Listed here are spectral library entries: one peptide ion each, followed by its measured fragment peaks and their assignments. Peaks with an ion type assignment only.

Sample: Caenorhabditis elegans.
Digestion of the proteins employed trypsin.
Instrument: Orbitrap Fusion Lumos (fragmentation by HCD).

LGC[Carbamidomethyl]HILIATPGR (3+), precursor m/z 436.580
110.071  140 <imm(H)>
165.100  136 <y3^2>
173.092  103 <AT internal>
175.119  428 <y1>
207.114  113 <y4-NH3^2>
223.157  88 <HI-CO internal>
232.142  93 <y2>
251.151  117 <HI internal>
312.167  299 <y3-NH3>
329.194  952 <y3>
355.120  230 <GC[Carbamidomethyl]H internal>
430.242  434 <y4>
440.208  202 <a4>
468.203  469 <b4>
483.270  207 <y5-H2O>
501.279  1000 <y5>
553.293  304 <a5>
581.288  674 <b5>
596.356  101 <y6-H2O>
614.363  530 <y6>
666.376  122 <a6>
694.372  686 <b6>
727.447  420 <y7>
807.459  89 <b7>
840.528  171 <y8>
Conf.: 0.99